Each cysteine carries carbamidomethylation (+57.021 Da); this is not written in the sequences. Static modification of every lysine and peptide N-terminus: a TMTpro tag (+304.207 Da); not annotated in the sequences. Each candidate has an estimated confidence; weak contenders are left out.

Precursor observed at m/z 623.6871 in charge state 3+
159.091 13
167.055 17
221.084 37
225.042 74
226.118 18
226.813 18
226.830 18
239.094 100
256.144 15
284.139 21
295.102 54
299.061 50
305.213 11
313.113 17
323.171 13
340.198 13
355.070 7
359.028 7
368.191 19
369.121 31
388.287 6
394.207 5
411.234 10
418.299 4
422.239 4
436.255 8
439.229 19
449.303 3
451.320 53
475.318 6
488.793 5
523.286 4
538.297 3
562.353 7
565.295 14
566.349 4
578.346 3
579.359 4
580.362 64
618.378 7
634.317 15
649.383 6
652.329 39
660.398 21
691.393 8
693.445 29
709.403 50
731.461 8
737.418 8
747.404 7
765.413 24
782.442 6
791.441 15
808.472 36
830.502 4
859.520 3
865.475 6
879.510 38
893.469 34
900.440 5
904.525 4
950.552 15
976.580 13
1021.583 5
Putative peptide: MESIQPWIEK, 0.99
Modified residues: only the fixed ones
Calculated monoisotopic mass: 1868.0363 Da
Error: +1.7 ppm
Intensity explained: 30%
Cleavages seen: 8 of 9
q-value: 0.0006
Residues whose order the peaks leave open: P6-W7
Identified fragments: 580.362 = y2, 451.320 = y1, 652.329 = b3, 893.469 = b5, 693.445 = y3, 765.413 = b4, 634.317 = b3-18, 565.295 = b2, 976.580 = y5, 159.091 = imm. W, 305.213 = whole tag, 737.418 = a4, 436.255 = b1, 562.353 = y2-18, 747.404 = b4-18, 865.475 = a5, 488.793 = y5(2+)

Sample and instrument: Proteins were digested with trypsin. The measurements were made on Orbitrap Fusion Lumos.